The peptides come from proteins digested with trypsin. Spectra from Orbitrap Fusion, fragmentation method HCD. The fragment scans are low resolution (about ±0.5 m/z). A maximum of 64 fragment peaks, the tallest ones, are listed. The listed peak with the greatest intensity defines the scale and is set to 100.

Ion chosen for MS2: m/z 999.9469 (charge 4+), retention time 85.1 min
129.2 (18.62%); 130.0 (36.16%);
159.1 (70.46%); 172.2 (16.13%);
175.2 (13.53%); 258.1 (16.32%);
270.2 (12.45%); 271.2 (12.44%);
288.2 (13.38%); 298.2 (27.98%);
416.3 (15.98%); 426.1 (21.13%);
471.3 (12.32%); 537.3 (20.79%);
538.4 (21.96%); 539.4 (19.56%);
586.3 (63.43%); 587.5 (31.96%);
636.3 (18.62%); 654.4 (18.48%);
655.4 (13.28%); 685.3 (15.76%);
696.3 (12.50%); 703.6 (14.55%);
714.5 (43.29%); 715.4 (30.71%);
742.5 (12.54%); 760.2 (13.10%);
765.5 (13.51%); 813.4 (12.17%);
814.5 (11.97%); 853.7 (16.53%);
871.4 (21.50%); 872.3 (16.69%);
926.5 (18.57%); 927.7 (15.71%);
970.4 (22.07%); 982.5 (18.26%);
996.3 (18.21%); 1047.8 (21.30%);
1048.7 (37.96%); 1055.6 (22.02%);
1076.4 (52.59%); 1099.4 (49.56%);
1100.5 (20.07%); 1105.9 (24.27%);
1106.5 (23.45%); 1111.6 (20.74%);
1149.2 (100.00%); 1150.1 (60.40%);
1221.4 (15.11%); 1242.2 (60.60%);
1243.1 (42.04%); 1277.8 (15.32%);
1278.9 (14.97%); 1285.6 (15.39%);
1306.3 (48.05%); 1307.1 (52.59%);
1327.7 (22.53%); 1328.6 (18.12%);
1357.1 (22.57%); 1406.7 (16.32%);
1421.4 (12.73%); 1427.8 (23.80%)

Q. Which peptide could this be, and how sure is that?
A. MRNPWGEVEWTGAWSDSSSEWNNVDPYERDQLR - 99%

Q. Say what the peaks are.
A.
175.2 → y1
416.3 → y3
1076.4 → y8
1047.8 → y17^2
1105.9 → y18^2
1149.2 → y19^2
1242.2 → y20^2
1277.8 → y21^2
1306.3 → y22^2
1357.1 → y23^2
685.3 → b5
871.4 → b7
970.4 → b8
1099.4 → b9
1285.6 → b10
471.3 → a4
270.2 → y2-H2O or b2-H2O
288.2 → y2 or b2
159.1 → imm. W
1100.5 → b9 M+1